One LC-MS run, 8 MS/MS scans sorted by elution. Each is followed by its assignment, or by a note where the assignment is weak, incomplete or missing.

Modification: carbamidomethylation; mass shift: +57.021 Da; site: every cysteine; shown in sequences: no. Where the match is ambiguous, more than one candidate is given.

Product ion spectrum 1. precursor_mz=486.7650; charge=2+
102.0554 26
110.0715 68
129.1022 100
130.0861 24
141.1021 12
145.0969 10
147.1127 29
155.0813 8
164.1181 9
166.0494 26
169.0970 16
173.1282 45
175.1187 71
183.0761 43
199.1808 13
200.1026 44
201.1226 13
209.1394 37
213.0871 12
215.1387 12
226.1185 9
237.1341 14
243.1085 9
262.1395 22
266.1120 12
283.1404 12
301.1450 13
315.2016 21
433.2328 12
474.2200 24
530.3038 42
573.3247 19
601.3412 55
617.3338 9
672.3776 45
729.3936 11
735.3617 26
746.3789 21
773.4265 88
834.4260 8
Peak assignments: y8 773.4265 | y1 175.1187 | y6 601.3412 | y7 672.3776 | b2 200.1026 | b2-NH3 183.0761 | y5 530.3038 | b3-H2O 283.1404 | internal-AGN 243.1085
First choice: AQTAAGNAIR
Reliability: secure, 99%

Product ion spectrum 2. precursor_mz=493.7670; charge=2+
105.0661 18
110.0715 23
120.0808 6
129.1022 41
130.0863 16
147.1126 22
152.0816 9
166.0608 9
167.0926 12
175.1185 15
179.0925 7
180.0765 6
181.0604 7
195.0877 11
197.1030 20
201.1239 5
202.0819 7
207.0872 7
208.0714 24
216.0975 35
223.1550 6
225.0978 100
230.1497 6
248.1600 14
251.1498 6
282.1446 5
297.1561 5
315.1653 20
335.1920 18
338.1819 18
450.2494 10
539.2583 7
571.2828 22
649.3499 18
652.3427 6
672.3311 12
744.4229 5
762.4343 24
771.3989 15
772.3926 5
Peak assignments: b2 225.0978 | y1-H2O 129.1022 | y7 762.4343 | imm. H 110.0715 | y1 147.1126 | internal-LSN 315.1653 | a2 197.1030 | y6 649.3499 | b3 338.1819 | y3 335.1920 | y1-NH3 130.0863 | y2 248.1600 | y8^2+ 450.2494 | b2-H2O 207.0872 | b5 539.2583 | internal-SN 202.0819 | internal-HL-CO 223.1550 | b6 652.3427 | internal-HL 251.1498 | y2-H2O 230.1497 | internal-LS 201.1239 | internal-LSN-H2O 297.1561 | y7-H2O 744.4229
First choice: SHLSNLSTK
Reliability: secure, 99%

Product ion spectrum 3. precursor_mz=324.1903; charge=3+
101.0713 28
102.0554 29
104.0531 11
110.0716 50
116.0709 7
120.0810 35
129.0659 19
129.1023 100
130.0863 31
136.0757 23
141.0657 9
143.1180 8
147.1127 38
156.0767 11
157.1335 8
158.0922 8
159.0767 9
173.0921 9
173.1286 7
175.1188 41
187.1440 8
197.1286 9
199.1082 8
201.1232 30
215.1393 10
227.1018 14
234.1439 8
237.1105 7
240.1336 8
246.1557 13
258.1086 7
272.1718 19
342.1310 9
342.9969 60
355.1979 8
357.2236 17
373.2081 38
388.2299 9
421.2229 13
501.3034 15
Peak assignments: a2 129.1023 | y3 373.2081 | y1 147.1127 | y1-NH3 130.0863 | imm. E 102.0554 | y4 501.3034 | y3-H2O 355.1979 | internal-GAE 258.1086
First choice: VGAELKPEK
Reliability: favoured, 75%

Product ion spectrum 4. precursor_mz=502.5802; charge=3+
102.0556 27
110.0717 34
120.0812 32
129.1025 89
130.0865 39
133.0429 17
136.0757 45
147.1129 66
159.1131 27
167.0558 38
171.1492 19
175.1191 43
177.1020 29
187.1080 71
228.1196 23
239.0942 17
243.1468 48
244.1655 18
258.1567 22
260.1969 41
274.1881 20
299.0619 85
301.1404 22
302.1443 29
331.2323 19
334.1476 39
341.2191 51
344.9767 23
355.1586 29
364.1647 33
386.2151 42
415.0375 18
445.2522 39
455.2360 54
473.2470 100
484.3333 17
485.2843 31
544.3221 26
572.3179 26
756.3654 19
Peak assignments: b4 473.2470 | y1-H2O 129.1025 | y1 147.1129 | b4-H2O 455.2360 | b3 386.2151 | y2 260.1969 | a4 445.2522 | y1-NH3 130.0865 | imm. E 102.0556 | a5 544.3221 | b5 572.3179 | b4-H2O^2+ 228.1196 | b2 258.1567 | y3 331.2323
First choice: RTQSVNDDEEALK selected as M+1
Reliability: secure, 99%

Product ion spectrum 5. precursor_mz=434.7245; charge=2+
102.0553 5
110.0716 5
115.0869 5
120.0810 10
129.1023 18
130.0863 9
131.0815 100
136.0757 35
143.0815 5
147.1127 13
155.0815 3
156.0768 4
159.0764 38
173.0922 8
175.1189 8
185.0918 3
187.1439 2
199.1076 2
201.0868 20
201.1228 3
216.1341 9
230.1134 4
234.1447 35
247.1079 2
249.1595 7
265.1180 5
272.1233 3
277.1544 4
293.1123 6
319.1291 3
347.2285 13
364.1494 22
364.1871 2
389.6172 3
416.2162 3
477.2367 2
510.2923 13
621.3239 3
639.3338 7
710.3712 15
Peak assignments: a2 131.0815 | b2 159.0764 | imm. Y 136.0757 | y2 234.1447 | internal-AEY 364.1494 | internal-AE 201.0868 | y1-H2O 129.1023 | y6 710.3712 | y1 147.1127 | y3 347.2285 | y4 510.2923 | y1-NH3 130.0863 | y2-H2O 216.1341 | internal-AE-CO 173.0922 | y5 639.3338 | internal-YL-CO 249.1595 | internal-EY 293.1123 | internal-AA-CO 115.0869 | internal-EY-CO 265.1180 | imm. E 102.0553 | internal-AA 143.0815 | b3 230.1134 | internal-YL 277.1544 | y5-H2O 621.3239 | internal-AAE 272.1233 | internal-LS 201.1228 | internal-YLS 364.1871 | internal-AEYL 477.2367
First choice: SAAEYLSK
Reliability: secure, 99%

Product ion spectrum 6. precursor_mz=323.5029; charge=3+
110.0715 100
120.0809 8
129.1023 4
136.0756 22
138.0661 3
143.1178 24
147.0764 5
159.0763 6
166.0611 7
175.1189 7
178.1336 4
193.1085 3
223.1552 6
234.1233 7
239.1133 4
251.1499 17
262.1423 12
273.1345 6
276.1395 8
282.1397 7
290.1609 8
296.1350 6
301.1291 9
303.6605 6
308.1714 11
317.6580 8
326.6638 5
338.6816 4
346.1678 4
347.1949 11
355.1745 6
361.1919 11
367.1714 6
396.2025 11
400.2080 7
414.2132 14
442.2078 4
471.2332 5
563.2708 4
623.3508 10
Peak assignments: imm. H 110.0715 | a2 143.1178 | imm. Y 136.0756 | internal-LH 251.1499 | internal-LHY 414.2132 | b3 308.1714 | b6^2+ 361.1919 | internal-HY 301.1291 | b3-H2O 290.1609 | y4-H2O 367.1714 | internal-HTG 296.1350 | internal-TG 159.0763 | internal-HY-CO 273.1345 | internal-LH-CO 223.1552 | y2 147.0764 | b4 471.2332 | internal-HT 239.1133
First choice: GLHYLHTGA
Reliability: uncertain, 60%

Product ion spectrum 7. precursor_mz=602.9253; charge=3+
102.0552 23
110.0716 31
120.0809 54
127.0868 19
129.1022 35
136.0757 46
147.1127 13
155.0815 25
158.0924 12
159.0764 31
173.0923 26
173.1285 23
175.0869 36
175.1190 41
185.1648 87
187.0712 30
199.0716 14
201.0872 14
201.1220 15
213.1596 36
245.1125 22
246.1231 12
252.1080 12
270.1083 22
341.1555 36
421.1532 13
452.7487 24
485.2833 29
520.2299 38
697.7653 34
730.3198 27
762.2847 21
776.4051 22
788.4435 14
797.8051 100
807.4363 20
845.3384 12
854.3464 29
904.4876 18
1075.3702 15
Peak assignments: y14^2+ 797.8051 | a2 185.1648 | imm. F 120.0809 | y1 175.1190 | y4 520.2299 | b2 213.1596 | y12^2+ 697.7653 | internal-SA 159.0764 | y15^2+ 854.3464 | internal-AE-CO 173.0923 | imm. E 102.0552 | y13^2+ 762.2847 | internal-AE 201.0872 | y1-NH3 158.0924 | y15-H2O^2+ 845.3384 | y4-NH3^2+ 252.1080
First choice: VLAESESSAFEDQCGR with a sodium ion in place of a proton (+21.982 Da) (unlocalised)
Reliability: uncertain, 40%

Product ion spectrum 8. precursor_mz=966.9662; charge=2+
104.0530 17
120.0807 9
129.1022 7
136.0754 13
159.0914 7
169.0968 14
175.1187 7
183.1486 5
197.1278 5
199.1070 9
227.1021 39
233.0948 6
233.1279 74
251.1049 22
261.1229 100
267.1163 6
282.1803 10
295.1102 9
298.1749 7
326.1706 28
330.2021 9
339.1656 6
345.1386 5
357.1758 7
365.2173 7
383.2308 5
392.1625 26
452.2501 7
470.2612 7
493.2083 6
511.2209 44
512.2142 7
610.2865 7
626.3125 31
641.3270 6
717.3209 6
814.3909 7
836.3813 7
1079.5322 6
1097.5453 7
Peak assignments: y4 511.2209 | internal-PALTQD 626.3125 | internal-VPE 326.1706 | internal-PYM 392.1625 | y2 251.1049 | imm. M 104.0530 | imm. Y 136.0754 | internal-PAL 282.1803 | y5 610.2865 | y7 836.3813 | b4 357.1758 | b8 814.3909 | b11 1097.5453 | b5 470.2612 | b5-H2O 452.2501 | b4-H2O 339.1656 | y4-H2O 493.2083 | y2-H2O 233.0948 | b11-H2O 1079.5322 | internal-PEVPYM 717.3209 | internal-TQD 345.1386 | internal-PALT 383.2308
First choice: TSPALTQDPSVPEVPYMT
Reliability: probable, 90%

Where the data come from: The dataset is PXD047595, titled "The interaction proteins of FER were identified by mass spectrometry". The biological material was derived from Arabidopsis thaliana. Experimental condition: genotype: FER-GFP transgenic; treatment: FER-GFP pull-down. Proteins were proteolysed with trypsin. The instrument in this experiment was Q Exactive Plus; ions were fragmented by HCD.